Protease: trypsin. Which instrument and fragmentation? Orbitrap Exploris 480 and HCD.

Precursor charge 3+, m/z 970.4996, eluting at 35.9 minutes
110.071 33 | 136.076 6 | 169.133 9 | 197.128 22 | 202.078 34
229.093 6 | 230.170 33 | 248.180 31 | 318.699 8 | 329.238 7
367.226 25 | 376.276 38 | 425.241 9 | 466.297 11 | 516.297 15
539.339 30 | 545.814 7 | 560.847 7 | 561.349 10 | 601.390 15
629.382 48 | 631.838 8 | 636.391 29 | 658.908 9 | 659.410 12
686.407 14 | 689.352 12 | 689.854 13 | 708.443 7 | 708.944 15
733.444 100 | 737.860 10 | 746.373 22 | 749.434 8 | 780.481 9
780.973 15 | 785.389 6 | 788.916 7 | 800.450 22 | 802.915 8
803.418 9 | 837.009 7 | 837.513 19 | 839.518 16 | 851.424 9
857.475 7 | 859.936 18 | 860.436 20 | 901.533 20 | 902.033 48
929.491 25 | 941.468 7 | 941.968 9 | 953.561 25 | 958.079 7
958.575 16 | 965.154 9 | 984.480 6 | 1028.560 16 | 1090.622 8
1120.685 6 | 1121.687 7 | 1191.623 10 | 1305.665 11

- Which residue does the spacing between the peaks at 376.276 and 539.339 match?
  The residue mass of tyrosine (Y) is 163.063, which matches the gap of 163.063.

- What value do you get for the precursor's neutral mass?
  2908.477 Da, obtained as 3 × (m/z − 1.00728).

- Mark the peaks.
  110.071  imm(H)
136.076  imm(Y)
230.170  whole tag
376.276  y1
516.297  b3
539.339  y2
545.814  b8^2
601.390  a4
629.382  b4
631.838  b10^2
686.407  y3
689.352  b11^2
689.854  b11^2+i
737.860  b12-17^2
746.373  b12^2
800.450  y4
802.915  b13^2
803.418  b13^2+i
839.518  b6
851.424  b14-17^2
859.936  b14^2
860.436  b14^2+i
929.491  y5
941.468  b15^2
941.968  b15^2+i
953.561  b7
1028.560  y6
1090.622  b8
1191.623  y7
1305.665  y8

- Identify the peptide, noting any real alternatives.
  [TMT6plex]-TQGLPLNHGDN[Deamidated]NLNYVENFYK[TMT6plex] (confidence 95%)

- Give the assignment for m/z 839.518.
  The peak at m/z 839.518 is the ion b6, which here means the first 6 residues (TQGLPL), charge 1+.